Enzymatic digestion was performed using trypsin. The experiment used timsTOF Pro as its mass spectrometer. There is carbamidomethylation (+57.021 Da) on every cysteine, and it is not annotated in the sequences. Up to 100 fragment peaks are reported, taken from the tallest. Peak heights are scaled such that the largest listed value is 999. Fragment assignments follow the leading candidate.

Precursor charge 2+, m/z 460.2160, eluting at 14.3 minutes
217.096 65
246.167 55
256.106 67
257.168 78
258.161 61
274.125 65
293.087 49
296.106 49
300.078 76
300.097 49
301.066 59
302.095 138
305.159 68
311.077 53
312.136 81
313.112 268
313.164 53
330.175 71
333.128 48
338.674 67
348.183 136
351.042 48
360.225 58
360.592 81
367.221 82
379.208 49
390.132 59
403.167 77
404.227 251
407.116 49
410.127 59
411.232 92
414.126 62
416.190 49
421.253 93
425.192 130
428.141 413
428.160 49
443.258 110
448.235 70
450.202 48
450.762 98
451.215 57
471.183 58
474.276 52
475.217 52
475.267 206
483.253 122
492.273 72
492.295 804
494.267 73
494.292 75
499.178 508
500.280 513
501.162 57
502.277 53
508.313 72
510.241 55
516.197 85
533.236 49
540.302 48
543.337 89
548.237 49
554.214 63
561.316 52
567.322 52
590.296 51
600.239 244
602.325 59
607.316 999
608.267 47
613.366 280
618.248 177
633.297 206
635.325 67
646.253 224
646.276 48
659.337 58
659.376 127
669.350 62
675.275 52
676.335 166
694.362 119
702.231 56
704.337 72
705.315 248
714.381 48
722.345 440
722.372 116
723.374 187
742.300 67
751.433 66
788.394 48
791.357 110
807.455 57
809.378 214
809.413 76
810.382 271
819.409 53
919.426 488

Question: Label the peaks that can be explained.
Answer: 421.253 -> y3; 492.295 -> y4; 607.316 -> y5; 313.112 -> b3; 428.141 -> b4; 499.178 -> b5; 646.253 -> b6; 404.227 -> y3-NH3; 475.267 -> y4-NH3; 590.296 -> y5-NH3; 704.337 -> y6-NH3; 791.357 -> y7-NH3; 410.127 -> b4-H2O; 471.183 -> a5; 618.248 -> a6; 451.215 -> p-H2O²⁺; 919.426 -> p

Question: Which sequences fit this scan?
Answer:
1. (-17.03)-QSNDAFVR (85%)
2. something unlisted (15%)

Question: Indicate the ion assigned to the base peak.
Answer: At m/z 607.316: y5, corresponding to the last 5 residues (DAFVR), charge 1+.

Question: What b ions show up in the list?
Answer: b3, b4, b5 and b6.

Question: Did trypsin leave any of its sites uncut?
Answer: Missed sites: 0.

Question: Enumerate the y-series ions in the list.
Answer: y3, y4 and y5.